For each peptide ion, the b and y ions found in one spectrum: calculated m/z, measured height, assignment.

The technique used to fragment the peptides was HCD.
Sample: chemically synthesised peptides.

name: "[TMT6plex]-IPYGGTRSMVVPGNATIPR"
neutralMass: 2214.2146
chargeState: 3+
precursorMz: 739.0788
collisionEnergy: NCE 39
mz: [175.119,272.172,343.254,385.256,413.233,486.303,487.785,557.341,596.821,603.370,646.355,660.392,671.383,695.889,717.413,728.405,772.926,778.422,806.933,818.461,825.458,829.948,865.466,888.465,915.990,924.526,936.991,1023.595,1154.635,1241.667]
relInt: [25,32,100,5,10,5,8,5,2,5,15,2,5,30,10,10,2,2,8,5,52,12,2,5,12,12,98,8,5,10]
ion: ["y1","y2","b1","y3","y8++","y4","b7++","y5","b9++","b3","b10++","b4","y6","b11++","b5","y7","b13++","y15++","y16++","b6","y8","b14++","b15++","y17++","b16++","y9","y18++","y10","y11","y12"]

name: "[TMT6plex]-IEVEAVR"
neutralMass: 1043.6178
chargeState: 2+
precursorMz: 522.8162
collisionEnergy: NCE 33
mz: [175.119,274.187,343.254,345.224,472.297,474.267,571.365,573.336,700.408,702.378,771.445,870.513]
relInt: [100,3,22,55,32,4,21,26,78,33,90,40]
ion: ["y1","y2","b1","y3","b2","y4","b3","y5","b4","y6","b5","b6"]

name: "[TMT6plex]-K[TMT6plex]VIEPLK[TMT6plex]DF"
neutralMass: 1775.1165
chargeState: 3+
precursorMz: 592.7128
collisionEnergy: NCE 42
mz: [166.086,294.218,343.752,400.294,424.758,464.815,513.342,569.884,587.428,638.371,686.497,751.455,799.581,848.508,928.623,977.551,1025.676,1090.635,1138.760,1189.703]
relInt: [4,65,91,66,6,82,49,15,48,43,32,24,23,100,41,21,6,12,6,8]
ion: ["y1","b1++","b2++","b3++","y5++","b4++","b5++","b6++","b1","y3","b2","y4","b3","y5","b4","y6","b5","y7","b6","y8"]

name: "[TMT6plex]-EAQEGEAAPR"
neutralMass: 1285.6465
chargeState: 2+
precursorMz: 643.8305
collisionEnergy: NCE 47
mz: [175.119,272.172,343.209,359.213,414.246,430.250,558.308,600.310,687.351,744.373,873.415,928.448,944.452,1015.489]
relInt: [91,68,21,100,92,57,70,49,43,74,98,42,28,13]
ion: ["y1","y2","y3","b1","y4","b2","b3","y6","b4","b5","b6","y9","b7","b8"]

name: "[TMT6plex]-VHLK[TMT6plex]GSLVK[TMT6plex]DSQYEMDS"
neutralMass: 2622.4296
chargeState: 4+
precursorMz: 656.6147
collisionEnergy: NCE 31
mz: [106.050,221.077,329.239,352.117,360.903,398.597,431.620,466.298,468.823,481.160,540.850,550.706,589.048,597.392,618.059,644.223,646.926,660.745,715.100,758.114,801.794,840.136]
relInt: [12,29,3,10,2,3,3,2,4,1,2,17,27,4,16,1,2,83,41,100,19,16]
ion: ["y1","y2","b1","y3","b6+++","b7+++","b8+++","b2","b4++","y4","b6++","b9+++","b10+++","b7++","b11+++","y5","b8++","b12+++","b13+++","b14+++","b15+++","b16+++"]

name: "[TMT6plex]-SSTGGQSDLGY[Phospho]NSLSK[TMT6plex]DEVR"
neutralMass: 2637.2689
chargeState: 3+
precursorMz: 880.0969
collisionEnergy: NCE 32
mz: [175.119,274.187,317.202,403.230,404.234,438.261,481.777,505.282,518.257,538.319,562.303,581.835,619.325,638.857,747.383,788.882,834.415,845.424,902.938,946.454,949.442,962.547,1062.526,1118.028,1118.530,1119.548,1161.544,1183.052,1232.586]
relInt: [45,66,16,61,25,12,14,11,12,13,8,21,9,15,14,15,10,100,7,11,79,6,12,5,42,24,8,36,24]
ion: ["y1","y2","b1","y3","b2","y5++","y6++","b3","y4","y7++","b4","y8++","b5","y9++","b6","y11++","b7","y12++","y13++","y14++","b8","y6","b9","y18++","b17++","b10","y19++","b18++","b19++"]

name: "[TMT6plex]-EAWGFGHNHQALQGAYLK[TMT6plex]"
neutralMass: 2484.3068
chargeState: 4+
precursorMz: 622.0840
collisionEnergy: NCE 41
mz: [326.715,359.213,376.276,422.539,430.250,465.225,488.904,489.360,507.753,564.775,616.329,633.304,652.423,673.351,697.334,723.460,732.852,780.482,789.394,820.419,877.441,881.934,908.540,1014.500,1128.542]
relInt: [1,9,100,3,15,31,19,72,12,32,9,49,36,22,40,6,35,16,7,7,14,4,2,6,9]
ion: ["y3++","b1","y1","b9+++","b2","b10+++","b11+++","y2","b7++","b8++","b3","b9++","y3","b4","b10++","y4","b11++","y5","b12++","b5","b6","b14++","y6","b7","b8"]